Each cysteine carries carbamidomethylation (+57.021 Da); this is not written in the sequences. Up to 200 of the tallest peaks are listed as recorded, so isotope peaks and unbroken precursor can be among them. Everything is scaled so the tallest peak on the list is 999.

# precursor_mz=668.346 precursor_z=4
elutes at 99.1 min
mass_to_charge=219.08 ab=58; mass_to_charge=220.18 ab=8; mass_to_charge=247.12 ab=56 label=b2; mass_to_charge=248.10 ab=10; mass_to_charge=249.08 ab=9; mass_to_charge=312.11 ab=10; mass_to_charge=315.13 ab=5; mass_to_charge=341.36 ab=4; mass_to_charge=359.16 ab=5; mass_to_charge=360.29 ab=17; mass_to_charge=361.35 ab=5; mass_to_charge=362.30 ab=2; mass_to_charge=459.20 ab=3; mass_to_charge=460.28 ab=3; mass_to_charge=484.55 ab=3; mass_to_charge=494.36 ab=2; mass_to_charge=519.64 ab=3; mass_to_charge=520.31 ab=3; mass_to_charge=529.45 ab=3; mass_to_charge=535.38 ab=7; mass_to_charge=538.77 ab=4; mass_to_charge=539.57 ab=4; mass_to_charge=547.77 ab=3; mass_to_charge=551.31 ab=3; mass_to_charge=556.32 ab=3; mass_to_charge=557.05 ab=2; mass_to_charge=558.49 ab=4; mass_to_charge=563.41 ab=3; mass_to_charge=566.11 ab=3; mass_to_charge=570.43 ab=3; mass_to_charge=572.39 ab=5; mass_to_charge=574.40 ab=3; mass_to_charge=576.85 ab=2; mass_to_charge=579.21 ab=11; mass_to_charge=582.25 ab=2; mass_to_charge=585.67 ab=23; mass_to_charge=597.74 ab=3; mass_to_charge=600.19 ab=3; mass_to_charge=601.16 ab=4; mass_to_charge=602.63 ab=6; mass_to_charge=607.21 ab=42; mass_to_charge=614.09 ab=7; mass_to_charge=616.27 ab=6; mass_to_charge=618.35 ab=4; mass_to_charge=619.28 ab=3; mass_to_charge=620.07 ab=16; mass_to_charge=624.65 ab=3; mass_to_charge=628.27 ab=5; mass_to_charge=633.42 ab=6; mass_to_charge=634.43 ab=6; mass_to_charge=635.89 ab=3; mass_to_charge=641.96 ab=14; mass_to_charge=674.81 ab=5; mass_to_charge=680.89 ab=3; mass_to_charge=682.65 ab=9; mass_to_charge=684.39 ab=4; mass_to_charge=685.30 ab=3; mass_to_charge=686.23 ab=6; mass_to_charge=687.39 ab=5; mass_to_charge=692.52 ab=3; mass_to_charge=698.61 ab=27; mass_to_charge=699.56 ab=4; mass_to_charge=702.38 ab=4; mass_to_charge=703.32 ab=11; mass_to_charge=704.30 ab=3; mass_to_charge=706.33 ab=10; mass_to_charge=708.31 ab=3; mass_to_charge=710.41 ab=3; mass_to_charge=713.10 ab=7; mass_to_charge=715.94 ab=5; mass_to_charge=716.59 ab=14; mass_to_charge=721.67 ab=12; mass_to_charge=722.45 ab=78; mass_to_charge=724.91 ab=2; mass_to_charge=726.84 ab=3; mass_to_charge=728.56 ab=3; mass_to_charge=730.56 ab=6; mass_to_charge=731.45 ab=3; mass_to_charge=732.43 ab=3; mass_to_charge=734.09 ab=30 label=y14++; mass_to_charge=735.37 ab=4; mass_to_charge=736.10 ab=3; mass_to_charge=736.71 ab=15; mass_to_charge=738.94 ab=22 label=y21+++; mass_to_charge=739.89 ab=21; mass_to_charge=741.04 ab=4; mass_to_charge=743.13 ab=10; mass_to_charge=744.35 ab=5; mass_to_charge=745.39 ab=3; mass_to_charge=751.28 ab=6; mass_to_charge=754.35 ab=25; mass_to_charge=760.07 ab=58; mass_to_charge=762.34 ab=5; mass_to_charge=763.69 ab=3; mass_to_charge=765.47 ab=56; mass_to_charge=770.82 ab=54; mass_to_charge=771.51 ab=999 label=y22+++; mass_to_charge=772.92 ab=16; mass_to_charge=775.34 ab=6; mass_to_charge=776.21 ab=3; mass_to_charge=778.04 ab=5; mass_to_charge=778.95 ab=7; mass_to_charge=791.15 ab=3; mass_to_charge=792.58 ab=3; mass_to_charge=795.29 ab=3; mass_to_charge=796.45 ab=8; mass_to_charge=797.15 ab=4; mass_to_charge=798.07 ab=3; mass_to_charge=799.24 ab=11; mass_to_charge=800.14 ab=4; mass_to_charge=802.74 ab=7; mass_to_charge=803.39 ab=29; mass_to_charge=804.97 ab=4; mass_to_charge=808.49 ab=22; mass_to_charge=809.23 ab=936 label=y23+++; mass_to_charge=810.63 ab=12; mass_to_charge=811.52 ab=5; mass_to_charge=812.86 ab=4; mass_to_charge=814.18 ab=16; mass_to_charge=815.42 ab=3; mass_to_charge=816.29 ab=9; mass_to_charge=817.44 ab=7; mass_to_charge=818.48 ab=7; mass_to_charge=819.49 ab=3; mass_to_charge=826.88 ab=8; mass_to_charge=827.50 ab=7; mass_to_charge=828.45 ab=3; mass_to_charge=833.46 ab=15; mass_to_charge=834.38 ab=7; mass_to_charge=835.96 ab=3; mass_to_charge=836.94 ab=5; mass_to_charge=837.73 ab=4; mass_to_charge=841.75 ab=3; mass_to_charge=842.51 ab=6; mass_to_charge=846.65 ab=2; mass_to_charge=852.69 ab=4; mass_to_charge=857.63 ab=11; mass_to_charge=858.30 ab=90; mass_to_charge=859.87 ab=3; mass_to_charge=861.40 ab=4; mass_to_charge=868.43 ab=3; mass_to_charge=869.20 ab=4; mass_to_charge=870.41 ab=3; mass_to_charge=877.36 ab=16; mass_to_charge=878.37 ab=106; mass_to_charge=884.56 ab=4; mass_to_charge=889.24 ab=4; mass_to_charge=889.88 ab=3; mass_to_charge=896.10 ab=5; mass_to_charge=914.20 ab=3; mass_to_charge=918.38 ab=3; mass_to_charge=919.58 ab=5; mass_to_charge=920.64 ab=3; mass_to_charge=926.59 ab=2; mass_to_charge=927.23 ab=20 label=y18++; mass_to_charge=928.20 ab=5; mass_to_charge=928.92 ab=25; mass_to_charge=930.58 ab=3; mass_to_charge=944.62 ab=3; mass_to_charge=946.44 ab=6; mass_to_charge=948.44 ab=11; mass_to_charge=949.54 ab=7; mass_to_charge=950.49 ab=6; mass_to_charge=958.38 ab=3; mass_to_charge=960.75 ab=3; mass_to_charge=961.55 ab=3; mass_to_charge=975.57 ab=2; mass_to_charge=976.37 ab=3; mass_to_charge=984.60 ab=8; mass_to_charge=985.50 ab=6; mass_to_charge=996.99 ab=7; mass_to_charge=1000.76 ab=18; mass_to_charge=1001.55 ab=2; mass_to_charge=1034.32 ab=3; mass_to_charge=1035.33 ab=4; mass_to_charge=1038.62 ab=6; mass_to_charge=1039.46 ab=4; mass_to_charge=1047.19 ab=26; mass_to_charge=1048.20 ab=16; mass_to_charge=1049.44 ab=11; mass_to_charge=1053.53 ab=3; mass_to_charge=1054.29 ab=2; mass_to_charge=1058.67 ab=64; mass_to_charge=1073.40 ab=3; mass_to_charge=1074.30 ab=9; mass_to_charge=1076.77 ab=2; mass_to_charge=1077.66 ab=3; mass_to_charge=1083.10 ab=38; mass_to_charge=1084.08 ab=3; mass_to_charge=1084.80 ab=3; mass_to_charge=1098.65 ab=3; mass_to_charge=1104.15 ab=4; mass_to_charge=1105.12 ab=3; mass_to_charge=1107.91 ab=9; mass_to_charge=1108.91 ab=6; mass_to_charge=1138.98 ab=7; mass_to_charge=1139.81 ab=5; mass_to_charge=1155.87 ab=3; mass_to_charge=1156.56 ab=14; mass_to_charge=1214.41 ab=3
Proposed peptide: VFLPVDFVTADKFDKDAKVGSATAE 90%
Modifications: none
Molecular formula: C122H188N28O39
Theoretical neutral mass: 2669.3588 Da
Explained intensity: 53%
Bond coverage: 5 of 24
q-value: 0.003
Protein: Phosphoglycerate kinase (pgk1, O60101)
Position in protein: 277-301
Organism: Schizosaccharomyces pombe
Stretches of unproven order: V1-F2, V5-F7, V8-D11, K12-E25

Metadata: Species of origin: Schizosaccharomyces pombe OY26. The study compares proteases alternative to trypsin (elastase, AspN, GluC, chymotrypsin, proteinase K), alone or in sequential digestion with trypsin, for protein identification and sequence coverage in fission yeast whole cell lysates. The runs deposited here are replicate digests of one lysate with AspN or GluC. Recorded for this sample: strain: oy26; material: whole cell lysate; extract: in-gel digest with GluC. Proteins were proteolysed with Glu-C. Measured on LTQ Orbitrap Elite (CID). Fragment masses are of low resolution, good to about 0.5 m/z.